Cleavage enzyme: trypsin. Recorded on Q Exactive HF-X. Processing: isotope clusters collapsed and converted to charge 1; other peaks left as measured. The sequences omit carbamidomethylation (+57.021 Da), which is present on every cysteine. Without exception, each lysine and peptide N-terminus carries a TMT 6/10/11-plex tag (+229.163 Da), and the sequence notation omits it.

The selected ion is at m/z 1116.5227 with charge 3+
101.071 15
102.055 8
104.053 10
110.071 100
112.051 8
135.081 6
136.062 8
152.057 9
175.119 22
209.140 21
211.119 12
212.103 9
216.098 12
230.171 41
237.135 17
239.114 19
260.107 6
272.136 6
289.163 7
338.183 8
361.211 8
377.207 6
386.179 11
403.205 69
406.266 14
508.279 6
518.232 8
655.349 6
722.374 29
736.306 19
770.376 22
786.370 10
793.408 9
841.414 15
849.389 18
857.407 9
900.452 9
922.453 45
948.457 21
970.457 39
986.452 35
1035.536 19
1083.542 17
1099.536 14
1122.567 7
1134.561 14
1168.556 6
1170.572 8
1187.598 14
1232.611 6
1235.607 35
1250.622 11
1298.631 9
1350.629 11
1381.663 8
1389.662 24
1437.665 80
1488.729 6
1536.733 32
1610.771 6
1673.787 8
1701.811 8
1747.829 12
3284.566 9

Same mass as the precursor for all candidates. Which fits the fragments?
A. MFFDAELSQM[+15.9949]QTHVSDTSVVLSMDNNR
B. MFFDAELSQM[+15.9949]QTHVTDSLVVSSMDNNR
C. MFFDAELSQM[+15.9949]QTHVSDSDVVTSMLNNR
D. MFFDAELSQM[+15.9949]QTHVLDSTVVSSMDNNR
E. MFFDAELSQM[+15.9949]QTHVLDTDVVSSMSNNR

MFFDAELSQM[+15.9949]QTHVSDTSVVLSMDNNR, candidate A.

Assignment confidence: 99%
Ions assigned:
175.119 y1
289.163 y2
403.205 y3
518.232 y4
736.306 y6
849.389 y7
948.457 y8
1134.561 y10
1235.607 y11
1350.629 y12
1437.665 y13
1536.733 y14
1673.787 y15
361.211 b1
508.279 b2
655.349 b3
770.376 b4
841.414 b5
970.457 b6
1083.542 b7
1170.572 b8
1298.631 b9
272.136 y2-NH3
386.179 y3-NH3
1381.663 b10-CH4SO
1610.771 b12-CH4SO
1747.829 b13-CH4SO
209.140 int(HV-CO)
211.119 int(TH-CO)
216.098 int(SQ)
237.135 int(HV)
239.114 int(TH)
338.183 int(THV)
101.071 imm(Q)
102.055 imm(E)
104.053 imm(M)
110.071 imm(H)
230.171 tag ion